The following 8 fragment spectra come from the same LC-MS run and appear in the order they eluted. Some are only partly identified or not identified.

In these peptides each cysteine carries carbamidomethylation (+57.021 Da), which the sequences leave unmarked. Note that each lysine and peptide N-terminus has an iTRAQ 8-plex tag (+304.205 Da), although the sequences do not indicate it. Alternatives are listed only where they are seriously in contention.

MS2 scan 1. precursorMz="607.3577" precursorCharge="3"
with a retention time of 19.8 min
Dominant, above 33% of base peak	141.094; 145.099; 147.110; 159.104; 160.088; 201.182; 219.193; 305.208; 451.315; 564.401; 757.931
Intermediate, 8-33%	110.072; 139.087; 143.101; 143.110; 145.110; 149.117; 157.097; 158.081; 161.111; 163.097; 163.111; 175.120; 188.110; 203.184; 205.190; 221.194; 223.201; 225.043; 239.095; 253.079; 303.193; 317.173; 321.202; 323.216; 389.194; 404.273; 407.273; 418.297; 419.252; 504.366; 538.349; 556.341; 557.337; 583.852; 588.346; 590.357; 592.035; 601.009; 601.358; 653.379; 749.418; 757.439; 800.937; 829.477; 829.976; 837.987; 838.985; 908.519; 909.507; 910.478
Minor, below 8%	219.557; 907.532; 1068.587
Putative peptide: NSIKDDSK via the M+1 peak
Probability correct: 0.55
Assigned peaks: b1 419.252; y1 451.315; y2 538.349; b5(2+) 583.852; parent-NH3(3+) 601.358; y3 653.379

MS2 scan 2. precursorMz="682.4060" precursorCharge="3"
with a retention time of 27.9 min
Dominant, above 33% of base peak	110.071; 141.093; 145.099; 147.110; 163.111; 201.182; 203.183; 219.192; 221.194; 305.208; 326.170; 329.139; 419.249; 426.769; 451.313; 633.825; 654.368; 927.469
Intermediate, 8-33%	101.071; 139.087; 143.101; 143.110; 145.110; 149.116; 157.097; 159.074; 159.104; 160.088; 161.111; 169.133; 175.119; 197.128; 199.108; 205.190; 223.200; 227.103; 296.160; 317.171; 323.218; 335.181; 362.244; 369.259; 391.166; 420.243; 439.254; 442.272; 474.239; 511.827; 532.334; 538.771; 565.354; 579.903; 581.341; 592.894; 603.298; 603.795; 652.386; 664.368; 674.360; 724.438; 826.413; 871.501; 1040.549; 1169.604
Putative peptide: KDLGLEESNK
Probability correct: 0.75
Assigned peaks: intact tag 305.208; b1(2+) 369.259; b2(2+) 426.769; y1 451.313; b4(2+) 511.827; y2 565.354; y3 652.386

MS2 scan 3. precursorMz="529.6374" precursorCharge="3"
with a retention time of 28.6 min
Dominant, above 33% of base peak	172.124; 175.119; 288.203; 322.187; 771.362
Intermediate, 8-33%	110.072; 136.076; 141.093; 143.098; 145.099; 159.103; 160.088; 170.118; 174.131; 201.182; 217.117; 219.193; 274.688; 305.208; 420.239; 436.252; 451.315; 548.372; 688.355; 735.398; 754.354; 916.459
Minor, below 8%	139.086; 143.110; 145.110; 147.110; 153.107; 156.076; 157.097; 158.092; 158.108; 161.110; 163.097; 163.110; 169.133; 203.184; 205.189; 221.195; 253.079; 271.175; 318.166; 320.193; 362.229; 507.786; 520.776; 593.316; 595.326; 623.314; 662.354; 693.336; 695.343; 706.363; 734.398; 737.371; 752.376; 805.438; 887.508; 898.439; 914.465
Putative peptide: DQGTVFSPK
Probability correct: 0.65
Assigned peaks: y2(2+) 274.688; b1 420.239; y1 451.315; y2 548.372; b4-H2O 688.355; b4 706.363; b5 805.438

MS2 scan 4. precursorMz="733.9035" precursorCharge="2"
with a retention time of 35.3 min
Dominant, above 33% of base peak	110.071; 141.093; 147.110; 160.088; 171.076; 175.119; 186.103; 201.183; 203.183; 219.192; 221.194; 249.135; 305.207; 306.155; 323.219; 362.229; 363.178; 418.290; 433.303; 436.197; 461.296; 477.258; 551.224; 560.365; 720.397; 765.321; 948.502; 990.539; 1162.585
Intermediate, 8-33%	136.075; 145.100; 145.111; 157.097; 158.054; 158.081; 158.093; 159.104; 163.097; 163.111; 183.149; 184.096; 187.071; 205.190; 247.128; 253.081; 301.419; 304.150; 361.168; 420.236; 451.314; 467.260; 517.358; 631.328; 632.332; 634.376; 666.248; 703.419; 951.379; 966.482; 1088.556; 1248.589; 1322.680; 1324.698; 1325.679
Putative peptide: GDMSSLAVQVR
Probability correct: 0.50
Assigned peaks: y1-NH3 158.093; y1 175.119; b1 362.229; b2 477.258; b7 966.482; y9 990.539; y10-NH3 1088.556

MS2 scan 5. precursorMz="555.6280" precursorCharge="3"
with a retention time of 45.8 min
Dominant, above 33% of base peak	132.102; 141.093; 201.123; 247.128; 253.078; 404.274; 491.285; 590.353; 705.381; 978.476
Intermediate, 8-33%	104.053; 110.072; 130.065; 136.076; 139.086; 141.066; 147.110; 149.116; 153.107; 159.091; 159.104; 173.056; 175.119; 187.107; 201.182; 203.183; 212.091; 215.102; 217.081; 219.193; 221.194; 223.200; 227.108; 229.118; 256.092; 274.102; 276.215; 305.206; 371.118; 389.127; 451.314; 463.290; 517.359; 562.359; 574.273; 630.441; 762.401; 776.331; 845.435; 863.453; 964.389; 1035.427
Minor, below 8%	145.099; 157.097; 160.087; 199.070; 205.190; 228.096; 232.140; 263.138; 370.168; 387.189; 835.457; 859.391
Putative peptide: VILAGMSDFHDR
Probability correct: 0.80
Assigned peaks: M immonium 104.053; H immonium 110.072; y1 175.119; b1 404.274; b2 517.359; y4 574.273; b3 630.441; y6 776.331; y8 964.389; y9 1035.427

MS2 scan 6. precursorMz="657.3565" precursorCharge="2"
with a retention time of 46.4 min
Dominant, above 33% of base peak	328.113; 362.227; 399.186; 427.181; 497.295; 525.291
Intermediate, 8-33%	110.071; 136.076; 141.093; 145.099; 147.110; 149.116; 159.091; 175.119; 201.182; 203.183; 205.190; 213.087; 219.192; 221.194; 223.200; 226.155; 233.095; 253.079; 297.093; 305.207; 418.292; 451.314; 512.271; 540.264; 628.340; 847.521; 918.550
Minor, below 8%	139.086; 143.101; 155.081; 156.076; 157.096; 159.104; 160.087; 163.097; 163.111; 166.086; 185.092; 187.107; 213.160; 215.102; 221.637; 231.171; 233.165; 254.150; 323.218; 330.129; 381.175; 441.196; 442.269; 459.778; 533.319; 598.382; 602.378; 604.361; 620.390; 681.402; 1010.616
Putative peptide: ITTINAVM(+15.99)M
Probability correct: 0.45
Lower-ranked matches: ITTINAVMM(+15.99) [0.20]
Positional isomers that this scan does not fully resolve.
Assigned peaks (top candidate): y2-CH4SO 233.095; y2 297.093; b1 418.292; b3-H2O 602.378; b3 620.390; b5 847.521; b6 918.550

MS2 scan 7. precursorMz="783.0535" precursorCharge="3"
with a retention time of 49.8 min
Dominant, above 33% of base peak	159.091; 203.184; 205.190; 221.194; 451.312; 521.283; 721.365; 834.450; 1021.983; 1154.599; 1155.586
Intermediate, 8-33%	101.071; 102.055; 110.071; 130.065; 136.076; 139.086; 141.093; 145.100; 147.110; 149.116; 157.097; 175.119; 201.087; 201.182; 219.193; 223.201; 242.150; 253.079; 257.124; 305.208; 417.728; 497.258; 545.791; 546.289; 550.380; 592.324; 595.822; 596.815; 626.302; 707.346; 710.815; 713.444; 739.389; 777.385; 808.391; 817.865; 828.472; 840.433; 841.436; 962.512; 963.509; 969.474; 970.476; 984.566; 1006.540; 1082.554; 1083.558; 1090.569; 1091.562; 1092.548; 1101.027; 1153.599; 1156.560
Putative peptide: TDADTFAEWGVDYVK, carrying a sodium ion in place of a proton (+21.982 Da) at an undetermined site
Probability correct: 0.90
Species: Penaeus vannamei
Assigned peaks: Y immonium 136.076; W immonium 159.091; intact tag 305.208; y1 451.312; b2 521.283; y2 550.380; b3 592.324; b4 707.346; y3 713.444; parent-NH3(3+) 777.385; b5 808.391; y4 828.472; y6 984.566; y7-NH3 1153.599

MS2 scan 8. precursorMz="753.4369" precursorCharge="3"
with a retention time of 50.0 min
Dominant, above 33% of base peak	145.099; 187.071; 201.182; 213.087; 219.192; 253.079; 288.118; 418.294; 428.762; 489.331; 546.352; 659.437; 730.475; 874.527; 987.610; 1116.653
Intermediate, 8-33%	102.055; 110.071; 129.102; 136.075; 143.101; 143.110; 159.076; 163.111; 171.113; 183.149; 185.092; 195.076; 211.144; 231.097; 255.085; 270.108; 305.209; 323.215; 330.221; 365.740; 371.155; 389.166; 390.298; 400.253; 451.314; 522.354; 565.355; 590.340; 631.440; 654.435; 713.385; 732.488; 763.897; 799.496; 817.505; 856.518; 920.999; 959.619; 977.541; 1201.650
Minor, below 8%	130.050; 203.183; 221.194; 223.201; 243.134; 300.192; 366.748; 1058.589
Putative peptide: IAGLASGLETGETPIAK, carrying a sodium ion in place of a proton (+21.982 Da) at an undetermined site
Probability correct: 0.90
Assigned peaks: E immonium 102.055; internal ETG-H2O 270.108; internal ETG 288.118; intact tag 305.209; y4(2+) 366.748; a1 390.298; b1 418.294; y1 451.314; b2 489.331; y2 522.354; b3 546.352; a4 631.440; b4 659.437; b5 730.475; y4 732.488; b6-H2O 799.496; b6 817.505; b7-H2O 856.518; b7 874.527; y16(2+) 920.999; a8 959.619; b8 987.610; b9 1116.653

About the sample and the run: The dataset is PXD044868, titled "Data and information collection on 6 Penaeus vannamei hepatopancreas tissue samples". The sample is from Penaeus vannamei. Sample details: material: hepatopancreas; treatment: white spot syndrome virus infection; time: 12 h post infection. Digestion was done with trypsin. The mass spectrometer used for acquisition was Q Exactive HF.